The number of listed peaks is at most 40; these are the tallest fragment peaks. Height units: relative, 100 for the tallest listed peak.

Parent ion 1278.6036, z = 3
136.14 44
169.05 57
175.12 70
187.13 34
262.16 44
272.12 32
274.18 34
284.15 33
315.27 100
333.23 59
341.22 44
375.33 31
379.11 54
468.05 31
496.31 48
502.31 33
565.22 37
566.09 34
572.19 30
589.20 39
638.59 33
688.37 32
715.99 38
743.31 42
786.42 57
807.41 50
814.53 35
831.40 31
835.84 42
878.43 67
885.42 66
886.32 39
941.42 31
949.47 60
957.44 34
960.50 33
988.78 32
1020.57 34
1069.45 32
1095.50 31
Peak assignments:
- y1 +R, 175.12
- y3 +GM[+15.9949], 379.11
- y5 +AD, 565.22
- y7 +LE, 807.41
- y8 +A, 878.43
- y9 +A, 949.47
- y10 +A, 1020.57
- b2 +NF, 262.16
- b3 +A, 333.23
- b4 +Y, 496.31
- b14 2+, 786.42
- b16 2+ +VV, 885.42
- imm Y, 136.14
What it could be:
#1 NFAYFIGDRETGEAVVVDPAYAADELAAALEADGM[+15.9949]R | probable
Mods: oxidation on M35 | Chemical formula: C168H253N43O58S | Monoisotopic mass: 3832.7890 Da | Precursor error: -0.0 ppm | Backbone bonds with an ion: 12 of 35 | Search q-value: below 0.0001 | Taxon: Mycolicibacterium smegmatis | Neutral mass: 3832.789 Da | Residues whose order the peaks leave open: N1-F2, F5-A14, V17-L26, L30-E31, A32-D33, G34-M35

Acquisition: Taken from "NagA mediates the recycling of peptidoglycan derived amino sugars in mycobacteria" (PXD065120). Derived from Mycolicibacterium smegmatis. The sample: material: whole cells; medium: Middlebrook 7H9; time: mid-exponential phase (OD600 0.8); genotype: nagA deletion mutant. Proteins were subjected to digestion with trypsin. Instrument for these spectra: Orbitrap Fusion. Fragment masses are of low resolution, good to about 0.5 m/z.